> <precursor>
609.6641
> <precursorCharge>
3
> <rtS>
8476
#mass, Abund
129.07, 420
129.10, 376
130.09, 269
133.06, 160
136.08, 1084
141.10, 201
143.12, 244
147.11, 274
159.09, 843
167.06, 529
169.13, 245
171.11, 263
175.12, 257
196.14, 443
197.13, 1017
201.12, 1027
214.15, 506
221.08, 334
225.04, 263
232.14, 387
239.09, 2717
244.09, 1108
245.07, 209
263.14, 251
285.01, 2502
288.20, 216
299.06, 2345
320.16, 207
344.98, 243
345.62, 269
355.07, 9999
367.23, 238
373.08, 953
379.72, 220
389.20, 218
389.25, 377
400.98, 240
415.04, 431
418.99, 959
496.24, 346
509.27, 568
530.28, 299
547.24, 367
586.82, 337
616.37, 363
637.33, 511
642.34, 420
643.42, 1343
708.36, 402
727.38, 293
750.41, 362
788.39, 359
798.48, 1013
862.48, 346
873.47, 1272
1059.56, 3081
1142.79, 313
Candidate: QIGLDQIWDDLRGGIK - very strong, 99%
Modifications: none | Theoretical neutral mass: 1825.9686 Da | Protein: Cullin-1 (MEDL_38911, A0A8S3SWJ6) | Position in protein: 13-28 | Residues whose order the peaks leave open: Q1-L4, D5-Q6, L11-R12, G13-I15
Fragment annotation: [(129.10, "y1-H2O"), (130.09, "y1-NH3"), (147.11, "y1"), (159.09, "W immonium"), (214.15, "a2"), (379.72, "y7++"), (509.27, "b5-H2O"), (530.28, "y9++"), (586.82, "y10++"), (637.33, "b6-H2O"), (642.34, "y11-NH3++"), (643.42, "y6"), (708.36, "y12++"), (727.38, "b12++"), (750.41, "b7-H2O"), (873.47, "y8"), (1059.56, "y9")]

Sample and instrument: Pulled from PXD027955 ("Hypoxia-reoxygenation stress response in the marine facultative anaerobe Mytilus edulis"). organism=Mytilus edulis. Recorded for this sample: material: digestive gland mitochondria; extract: phosphoprotein enrichment; treatment: normoxic control. Cleaved with trypsin. MS used: Q Exactive.